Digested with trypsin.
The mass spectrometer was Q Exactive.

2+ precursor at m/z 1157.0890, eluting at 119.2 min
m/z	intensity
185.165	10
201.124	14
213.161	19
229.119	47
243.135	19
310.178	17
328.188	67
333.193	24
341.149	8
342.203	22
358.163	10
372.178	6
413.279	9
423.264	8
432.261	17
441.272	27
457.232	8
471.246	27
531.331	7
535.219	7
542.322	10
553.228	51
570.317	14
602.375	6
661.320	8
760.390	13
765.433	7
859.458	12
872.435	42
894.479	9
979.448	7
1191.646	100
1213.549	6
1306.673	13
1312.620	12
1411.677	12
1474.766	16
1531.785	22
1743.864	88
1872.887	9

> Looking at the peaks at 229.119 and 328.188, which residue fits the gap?
The peaks are 99.069 apart, matching valine (V) with residue mass 99.068.

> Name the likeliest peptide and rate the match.
EVVLEPDGPADPSIEYAVVWK - 99%

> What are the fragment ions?
1191.646 [y10] | 1743.864 [y16] | 328.188 [b3] | 553.228 [int(PDGPAD)] | 229.119 [b2] | 872.435 [y16^2] | 441.272 [b4] | 333.193 [y2] | 342.203 [int(VLE)] | 1531.785 [y14] | 213.161 [int(VL)] | 243.135 [int(LE)] | 432.261 [y3] | 310.178 [b3-H2O] | 1474.766 [y13] | 201.124 [a2] | 570.317 [b5] | 1306.673 [y11] | 542.322 [a5] | 185.165 [int(VL-CO)] | 413.279 [a4] | 894.479 [y7] | 661.320 [int(PSIEYA)] | 341.149 [int(DGPA)] | 423.264 [b4-H2O] | 531.331 [y4] | 765.433 [y6]

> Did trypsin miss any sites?
Zero.

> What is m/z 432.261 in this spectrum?
The identity of the m/z 432.261 peak is y3: the last 3 residues (VWK), charge 1+.